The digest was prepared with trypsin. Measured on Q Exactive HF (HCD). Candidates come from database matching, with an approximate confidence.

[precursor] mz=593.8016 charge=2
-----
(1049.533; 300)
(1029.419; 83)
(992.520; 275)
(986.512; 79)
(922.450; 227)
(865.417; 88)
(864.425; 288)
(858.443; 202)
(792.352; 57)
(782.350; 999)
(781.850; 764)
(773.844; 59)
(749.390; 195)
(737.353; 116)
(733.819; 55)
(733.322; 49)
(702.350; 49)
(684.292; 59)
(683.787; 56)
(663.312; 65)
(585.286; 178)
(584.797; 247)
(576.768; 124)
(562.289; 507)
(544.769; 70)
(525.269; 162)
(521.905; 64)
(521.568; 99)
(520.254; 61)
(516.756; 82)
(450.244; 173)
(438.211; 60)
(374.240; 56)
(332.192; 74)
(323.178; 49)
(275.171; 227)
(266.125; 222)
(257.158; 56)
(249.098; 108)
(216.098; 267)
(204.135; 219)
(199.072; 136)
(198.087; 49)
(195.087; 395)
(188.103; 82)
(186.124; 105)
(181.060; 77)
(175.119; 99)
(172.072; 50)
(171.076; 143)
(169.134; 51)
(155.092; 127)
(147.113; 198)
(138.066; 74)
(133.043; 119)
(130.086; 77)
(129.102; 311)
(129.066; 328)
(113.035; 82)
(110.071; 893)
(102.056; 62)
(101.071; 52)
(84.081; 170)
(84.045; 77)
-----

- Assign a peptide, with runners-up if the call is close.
  HGKDAIDFQR, probability 99%

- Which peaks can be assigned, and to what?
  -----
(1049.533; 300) [y9]
(1029.419; 83) [none]
(992.520; 275) [y8]
(986.512; 79) [none]
(922.450; 227) [none]
(865.417; 88) [none]
(864.425; 288) [y7]
(858.443; 202) [none]
(792.352; 57) [none]
(782.350; 999) [none]
(781.850; 764) [none]
(773.844; 59) [none]
(749.390; 195) [y6]
(737.353; 116) [b7]
(733.819; 55) [none]
(733.322; 49) [none]
(702.350; 49) [none]
(684.292; 59) [none]
(683.787; 56) [none]
(663.312; 65) [none]
(585.286; 178) [precursor-NH3++]
(584.797; 247) [precursor-H2O++]
(576.768; 124) [none]
(562.289; 507) [none]
(544.769; 70) [none]
(525.269; 162) [y9++]
(521.905; 64) [none]
(521.568; 99) [none]
(520.254; 61) [none]
(516.756; 82) [y9-NH3++]
(450.244; 173) [y3]
(438.211; 60) [b4]
(374.240; 56) [none]
(332.192; 74) [none]
(323.178; 49) [b3]
(275.171; 227) [none]
(266.125; 222) [none]
(257.158; 56) [none]
(249.098; 108) [none]
(216.098; 267) [none]
(204.135; 219) [none]
(199.072; 136) [none]
(198.087; 49) [none]
(195.087; 395) [b2]
(188.103; 82) [none]
(186.124; 105) [none]
(181.060; 77) [none]
(175.119; 99) [y1]
(172.072; 50) [none]
(171.076; 143) [none]
(169.134; 51) [none]
(155.092; 127) [none]
(147.113; 198) [none]
(138.066; 74) [none]
(133.043; 119) [none]
(130.086; 77) [none]
(129.102; 311) [none]
(129.066; 328) [none]
(113.035; 82) [none]
(110.071; 893) [imm. H]
(102.056; 62) [none]
(101.071; 52) [imm. Q]
(84.081; 170) [imm. K-NH3]
(84.045; 77) [imm. Q-NH3]
-----

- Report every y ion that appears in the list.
  y1, y3, y6, y7, y8 and y9.

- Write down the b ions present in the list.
  b2, b3, b4 and b7.